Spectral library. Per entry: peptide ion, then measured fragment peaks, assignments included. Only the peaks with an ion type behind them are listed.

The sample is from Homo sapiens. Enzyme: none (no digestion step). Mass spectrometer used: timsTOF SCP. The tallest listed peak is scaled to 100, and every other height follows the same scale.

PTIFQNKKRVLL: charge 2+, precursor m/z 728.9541
294.1830=1 [b3-H2O] 500.3570=4 [y4]
628.4570=3 [y5] 701.3670=3 [b6]
756.5420=2 [y6] 870.5990=2 [y7]
981.6370=1 [y8-NH3] 998.6500=2 [y8]
1145.7321=6 [y9] 1212.7080=2 [b10]
1258.8000=4 [y10] 1297.8149=2 [a11]
1325.8060=7 [b11] 1342.8090=3 [y11-NH3]
1343.8120=3 [y11-NH3 iso1] 1359.8300=4 [y11]
1360.8330=4 [y11 iso1] 1456.9000=100 [precursor]
Certainty: high